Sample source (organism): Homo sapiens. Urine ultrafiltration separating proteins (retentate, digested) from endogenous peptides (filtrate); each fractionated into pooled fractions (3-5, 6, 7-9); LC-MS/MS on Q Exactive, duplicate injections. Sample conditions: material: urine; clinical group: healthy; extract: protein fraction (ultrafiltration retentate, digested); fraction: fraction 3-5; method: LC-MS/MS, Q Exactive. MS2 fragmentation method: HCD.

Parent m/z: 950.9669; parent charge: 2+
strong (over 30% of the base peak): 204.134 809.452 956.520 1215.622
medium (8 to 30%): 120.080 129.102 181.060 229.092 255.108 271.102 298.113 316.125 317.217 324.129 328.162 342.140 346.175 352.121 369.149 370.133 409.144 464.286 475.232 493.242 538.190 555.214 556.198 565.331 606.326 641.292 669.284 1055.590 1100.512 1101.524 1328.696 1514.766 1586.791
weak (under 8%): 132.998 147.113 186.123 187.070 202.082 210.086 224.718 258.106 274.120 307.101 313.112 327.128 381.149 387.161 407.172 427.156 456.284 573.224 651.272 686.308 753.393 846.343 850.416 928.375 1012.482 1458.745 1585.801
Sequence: GGNSAGELC(cam)VFPFTFLGK
Probability correct: 99%
Modified residues: carbamidomethylation on C9
Calculated mass: 1899.9189 Da
Intensity explained: 73%
Backbone bonds with an ion: 13 of 17
Protein's organism: Homo sapiens
Residues whose order the peaks leave open: G1-N3, G6-E7, P12-F13
Peaks accounted for: 147.113 -> y1+ | 204.134 -> y2+ | 317.217 -> y3+ | 464.286 -> y4+ | 565.331 -> y5+ | 809.452 -> y7+ | 956.520 -> y8+ | 1055.590 -> y9+ | 1215.622 -> y10+ | 1328.696 -> y11+ | 1514.766 -> y13+ | 1585.801 -> y14+ | 229.092 -> b3+ | 316.125 -> b4+ | 387.161 -> b5+ | 573.224 -> b7+ | 686.308 -> b8+ | 846.343 -> b9+ | 129.102 -> y1-H2O+ | 186.123 -> y2-H2O+ | 298.113 -> b4-H2O+ | 369.149 -> b5-H2O+ | 370.133 -> b5-NH3+ | 427.156 -> b6-NH3+ | 555.214 -> b7-H2O+ | 556.198 -> b7-NH3+ | 669.284 -> b8-NH3+ | 928.375 -> b10-NH3+ | 187.070 -> int(GE) | 202.082 -> int(NS) | 258.106 -> int(AGE) | 274.120 -> int(LC(cam)) | 328.162 -> int(PFT-H2O) | 346.175 -> int(PFT) | 407.172 -> int(C(cam)VF) | 493.242 -> int(FPFT) | 606.326 -> int(PFTFL) | 120.080 -> immonium F